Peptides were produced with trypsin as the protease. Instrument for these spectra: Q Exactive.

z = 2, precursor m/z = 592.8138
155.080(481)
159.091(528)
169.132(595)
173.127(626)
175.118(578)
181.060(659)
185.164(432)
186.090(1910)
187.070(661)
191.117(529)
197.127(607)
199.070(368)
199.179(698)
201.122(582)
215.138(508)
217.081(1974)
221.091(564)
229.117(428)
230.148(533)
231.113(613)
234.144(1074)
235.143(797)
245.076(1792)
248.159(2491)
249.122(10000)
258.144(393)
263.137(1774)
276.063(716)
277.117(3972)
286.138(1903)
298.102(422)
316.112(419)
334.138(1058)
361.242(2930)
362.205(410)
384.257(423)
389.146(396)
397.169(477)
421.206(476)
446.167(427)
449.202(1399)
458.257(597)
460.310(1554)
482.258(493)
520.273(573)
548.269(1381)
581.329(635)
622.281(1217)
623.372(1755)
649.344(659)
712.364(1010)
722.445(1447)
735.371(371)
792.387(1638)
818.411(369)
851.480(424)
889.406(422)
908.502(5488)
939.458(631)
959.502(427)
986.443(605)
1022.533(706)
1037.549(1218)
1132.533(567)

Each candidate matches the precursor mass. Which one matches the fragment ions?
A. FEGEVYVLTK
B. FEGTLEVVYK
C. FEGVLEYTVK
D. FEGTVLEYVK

The answer is FEGEVYVLTK, option A.

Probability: 99%
Peak labels:
int. EG 187.070
int. LT-H2O 197.127
int. EV-CO 201.122
int. LT 215.138
int. EV 229.117
y2-H2O 230.148
int. VY-CO 235.143
y2 248.159
a2 249.122
int. VY 263.137
b2 277.117
int. GEV 286.138
int. EGE-H2O 298.102
int. EGE 316.112
b3 334.138
y3 361.242
int. VYV 362.205
int. GEVY 449.202
y4 460.310
y5 623.372
y6 722.445
y7 851.480
y8 908.502
y9 1037.549